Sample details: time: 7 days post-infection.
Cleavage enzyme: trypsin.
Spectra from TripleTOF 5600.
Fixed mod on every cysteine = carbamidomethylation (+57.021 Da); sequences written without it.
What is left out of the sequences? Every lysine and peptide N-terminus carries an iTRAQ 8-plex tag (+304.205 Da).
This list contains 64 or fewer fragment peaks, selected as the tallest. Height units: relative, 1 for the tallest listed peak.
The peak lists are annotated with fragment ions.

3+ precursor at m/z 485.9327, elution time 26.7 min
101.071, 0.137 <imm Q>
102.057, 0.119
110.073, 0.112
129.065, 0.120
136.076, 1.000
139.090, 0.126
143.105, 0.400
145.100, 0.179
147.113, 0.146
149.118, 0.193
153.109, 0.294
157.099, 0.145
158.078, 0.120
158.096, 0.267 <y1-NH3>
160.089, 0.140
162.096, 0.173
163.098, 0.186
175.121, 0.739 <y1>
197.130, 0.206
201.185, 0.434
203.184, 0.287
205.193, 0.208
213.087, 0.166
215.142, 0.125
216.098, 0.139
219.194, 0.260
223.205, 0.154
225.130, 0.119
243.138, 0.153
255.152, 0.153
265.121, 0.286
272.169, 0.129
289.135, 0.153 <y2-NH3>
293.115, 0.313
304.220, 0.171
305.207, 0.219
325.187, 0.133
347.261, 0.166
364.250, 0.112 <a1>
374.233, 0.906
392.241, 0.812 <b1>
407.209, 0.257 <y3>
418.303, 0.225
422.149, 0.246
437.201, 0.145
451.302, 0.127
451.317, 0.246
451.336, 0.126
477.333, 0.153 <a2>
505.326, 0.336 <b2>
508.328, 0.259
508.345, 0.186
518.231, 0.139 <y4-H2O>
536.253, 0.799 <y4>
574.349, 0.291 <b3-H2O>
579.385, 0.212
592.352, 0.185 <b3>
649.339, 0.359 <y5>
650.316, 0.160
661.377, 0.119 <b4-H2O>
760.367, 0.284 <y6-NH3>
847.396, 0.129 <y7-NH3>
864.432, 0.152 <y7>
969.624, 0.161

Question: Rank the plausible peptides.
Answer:
1. SLSSQIETMR	90%

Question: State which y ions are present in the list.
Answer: y1, y3, y4, y5 and y7.